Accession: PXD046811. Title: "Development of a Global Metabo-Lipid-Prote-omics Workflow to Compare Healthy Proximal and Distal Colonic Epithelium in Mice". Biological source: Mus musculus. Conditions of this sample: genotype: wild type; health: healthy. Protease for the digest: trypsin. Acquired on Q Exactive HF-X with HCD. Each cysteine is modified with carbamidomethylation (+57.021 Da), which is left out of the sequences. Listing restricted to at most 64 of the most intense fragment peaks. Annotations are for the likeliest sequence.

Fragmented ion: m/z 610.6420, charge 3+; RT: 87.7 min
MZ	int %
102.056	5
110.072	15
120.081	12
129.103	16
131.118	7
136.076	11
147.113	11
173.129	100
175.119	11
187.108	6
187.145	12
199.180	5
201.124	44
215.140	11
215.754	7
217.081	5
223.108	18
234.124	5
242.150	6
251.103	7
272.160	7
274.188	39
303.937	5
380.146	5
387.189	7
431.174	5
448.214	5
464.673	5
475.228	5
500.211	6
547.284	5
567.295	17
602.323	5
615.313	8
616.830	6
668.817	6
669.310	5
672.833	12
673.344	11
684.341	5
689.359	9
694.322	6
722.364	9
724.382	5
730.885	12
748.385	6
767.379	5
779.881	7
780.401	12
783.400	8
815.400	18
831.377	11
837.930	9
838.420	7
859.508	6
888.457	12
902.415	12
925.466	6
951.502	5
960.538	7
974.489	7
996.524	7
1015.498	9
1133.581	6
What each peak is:
m/z 110.072: immonium H
m/z 173.129: a2
m/z 175.119: y1
m/z 187.145: int TI-CO
m/z 201.124: b2
m/z 215.140: int TI
m/z 217.081: int DT
m/z 272.160: b3
m/z 274.188: y2
m/z 387.189: b4
m/z 431.174: int DVDT
m/z 615.313: y11^2+
m/z 672.833: y12^2+
m/z 694.322: y6
m/z 722.364: y13^2+
m/z 767.379: y7-CH4SO
m/z 779.881: y14^2+
m/z 831.377: y7
m/z 838.420: y8-CH4SO
m/z 902.415: y8
m/z 951.502: y9-CH4SO
m/z 1015.498: y9
Putative IDs:
1) SLADVDTILAHTM(ox)GDVR, confident
Modifications: oxidation on M13
Theoretical neutral mass: 1828.8989 Da
Mass error: +2.9 ppm
Intensity explained: 51%
Bond coverage: 11 of 16
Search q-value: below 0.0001
Taxon: Mus musculus
Observed mass: 1828.904 Da
Residues the ladder does not order: S1-L2, T7-I8, T12-D15